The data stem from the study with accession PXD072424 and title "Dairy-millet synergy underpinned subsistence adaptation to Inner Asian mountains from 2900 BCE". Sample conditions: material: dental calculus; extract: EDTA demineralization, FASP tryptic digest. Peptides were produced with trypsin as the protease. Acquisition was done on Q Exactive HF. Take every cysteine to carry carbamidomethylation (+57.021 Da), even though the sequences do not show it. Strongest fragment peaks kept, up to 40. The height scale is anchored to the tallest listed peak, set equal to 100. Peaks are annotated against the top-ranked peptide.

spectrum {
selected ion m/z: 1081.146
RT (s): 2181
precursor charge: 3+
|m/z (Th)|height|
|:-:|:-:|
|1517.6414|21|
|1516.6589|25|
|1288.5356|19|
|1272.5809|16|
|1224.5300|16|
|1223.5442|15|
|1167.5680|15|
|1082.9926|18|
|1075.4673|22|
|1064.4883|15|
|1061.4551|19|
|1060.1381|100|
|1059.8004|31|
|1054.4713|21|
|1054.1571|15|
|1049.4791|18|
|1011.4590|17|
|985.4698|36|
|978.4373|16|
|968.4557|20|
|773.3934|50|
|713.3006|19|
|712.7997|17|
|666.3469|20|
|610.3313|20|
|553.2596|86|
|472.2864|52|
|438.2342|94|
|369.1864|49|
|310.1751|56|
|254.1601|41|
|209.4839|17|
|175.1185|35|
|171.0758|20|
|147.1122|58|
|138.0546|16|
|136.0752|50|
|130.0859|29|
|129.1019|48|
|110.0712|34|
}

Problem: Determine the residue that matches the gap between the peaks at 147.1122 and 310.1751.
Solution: The spacing of 163.0629 matches tyrosine (Y), whose residue mass is 163.0633.

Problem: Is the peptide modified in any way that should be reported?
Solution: Modified: yes (oxidation on M18 and deamidation on N24).

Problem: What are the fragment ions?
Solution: 147.1122: y1; 310.1751: y2; 438.2342: y4; 553.2596: y5; 666.3469: y6; 1011.4590: y9; 712.7997: y12^2; 254.1601: b2; 369.1864: b3; 610.3313: b5; 773.3934: b6; 985.4698: b8; 1272.5809: b11; 1516.6589: b13; 1288.5356: b22^2; 129.1019: y1-18; 130.0859: y1-17; 1223.5442: y11-64; 1059.8004: prec-64^3; 1075.4673: prec-17^3; 110.0712: Imm-H; 136.0752: Imm-Y; 713.3006: y12^2 13C; 1060.1381: prec-64^3 13C

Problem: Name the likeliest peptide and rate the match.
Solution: RPDIQYPDATDEDITSHM(+15.99)ESEELN(+0.98)GAYK
How sure: firm, 98%
Close rivals: n/a